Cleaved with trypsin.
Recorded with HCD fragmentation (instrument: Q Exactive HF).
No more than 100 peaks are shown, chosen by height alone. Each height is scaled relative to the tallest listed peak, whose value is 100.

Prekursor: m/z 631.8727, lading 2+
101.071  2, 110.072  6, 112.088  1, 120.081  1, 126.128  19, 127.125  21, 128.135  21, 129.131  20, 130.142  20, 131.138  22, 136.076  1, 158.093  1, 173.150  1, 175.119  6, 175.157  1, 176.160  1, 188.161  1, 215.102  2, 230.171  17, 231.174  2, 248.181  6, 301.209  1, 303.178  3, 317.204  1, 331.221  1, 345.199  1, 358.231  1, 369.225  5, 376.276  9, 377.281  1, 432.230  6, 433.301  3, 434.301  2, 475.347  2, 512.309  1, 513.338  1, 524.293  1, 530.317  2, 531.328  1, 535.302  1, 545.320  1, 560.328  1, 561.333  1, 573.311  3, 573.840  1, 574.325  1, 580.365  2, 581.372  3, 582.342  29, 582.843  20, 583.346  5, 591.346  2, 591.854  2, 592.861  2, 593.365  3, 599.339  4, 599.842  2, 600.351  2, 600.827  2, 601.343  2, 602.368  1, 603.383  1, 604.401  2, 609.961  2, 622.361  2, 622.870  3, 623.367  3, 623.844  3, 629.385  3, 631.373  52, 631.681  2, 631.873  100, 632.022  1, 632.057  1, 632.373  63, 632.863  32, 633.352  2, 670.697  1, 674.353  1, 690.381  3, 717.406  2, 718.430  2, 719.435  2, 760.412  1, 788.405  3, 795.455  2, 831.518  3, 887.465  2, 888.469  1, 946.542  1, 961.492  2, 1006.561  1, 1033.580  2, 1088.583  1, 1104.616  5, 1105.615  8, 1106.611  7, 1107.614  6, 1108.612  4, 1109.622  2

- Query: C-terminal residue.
  K = lysine.

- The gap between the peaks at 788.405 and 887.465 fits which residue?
  Gap 99.060: valine (V), residue mass 99.068.

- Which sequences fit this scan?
  (tmt)-SDLNEVK(tmt)
Certainty: 0.95
Not ruled out: none in contention

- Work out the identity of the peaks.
  - 126.128: tag reporter
- 127.125: tag reporter
- 128.135: tag reporter
- 129.131: tag reporter
- 130.142: tag reporter
- 131.138: tag reporter
- 230.171: tag ion
- 231.174: tag ion M+1
- 317.204: b1
- 376.276: y1
- 377.281: y1 M+1
- 432.230: b2
- 475.347: y2
- 545.320: b3
- 622.870: parent-H2O++
- 623.367: parent-NH3++
- 631.873: parent++
- 632.373: parent++ M+1
- 718.430: y4
- 719.435: y4 M+1
- 760.412: a5
- 788.405: b5
- 831.518: y5
- 887.465: b6
- 888.469: b6 M+1
- 946.542: y6

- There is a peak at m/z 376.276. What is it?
  You are looking at y1 at m/z 376.276, which corresponds to the last residue (K), charge 1+.

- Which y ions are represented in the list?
  y1, y2, y4, y5 and y6.

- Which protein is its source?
  NGFI-A-binding protein 1 (Nab1, Q62722), residues 212 to 218.

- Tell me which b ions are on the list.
  b1, b2, b3, b5 and b6.